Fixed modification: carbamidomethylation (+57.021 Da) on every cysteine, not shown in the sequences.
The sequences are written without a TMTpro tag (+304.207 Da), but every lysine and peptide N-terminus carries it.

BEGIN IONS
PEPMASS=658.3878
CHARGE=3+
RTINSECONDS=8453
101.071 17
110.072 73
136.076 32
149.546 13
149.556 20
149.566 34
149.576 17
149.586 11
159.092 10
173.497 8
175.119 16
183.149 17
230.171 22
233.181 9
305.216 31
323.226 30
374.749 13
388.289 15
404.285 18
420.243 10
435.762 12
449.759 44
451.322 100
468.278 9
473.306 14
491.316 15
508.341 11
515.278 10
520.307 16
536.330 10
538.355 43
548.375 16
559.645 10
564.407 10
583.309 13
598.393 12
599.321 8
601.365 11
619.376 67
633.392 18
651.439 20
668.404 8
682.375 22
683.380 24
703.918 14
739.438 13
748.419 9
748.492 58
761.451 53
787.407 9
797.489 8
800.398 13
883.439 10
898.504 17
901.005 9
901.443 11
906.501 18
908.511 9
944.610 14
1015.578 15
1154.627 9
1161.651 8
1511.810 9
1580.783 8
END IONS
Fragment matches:
y1: 451.322
imm H: 110.072
y4: 748.492
b4: 761.451
b5^2+: 449.759
cleaved tag: 305.216
y3: 651.439
b3: 633.392
b5: 898.504
imm Q: 101.071
b2: 520.307
y6: 944.610
y4^2+: 374.749
y2: 564.407
b6^2+: 515.278
Putative peptide: SQLQHMPVPSIK
Posterior probability: 0.99
Alternatives: n/a
Calculated mass: 1972.1425 Da; Precursor mass error: -0.5 ppm; Backbone bonds with an ion: 9 of 11; Precursor neutral mass: 1972.142 Da; Order taken from the database: S1-Q2, P7-V8

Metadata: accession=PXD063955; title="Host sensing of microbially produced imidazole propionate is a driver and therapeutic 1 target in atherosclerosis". Taxonomy: Mus musculus. The digesting enzyme was trypsin. Instrument used: Orbitrap Fusion. Fragmentation used: HCD.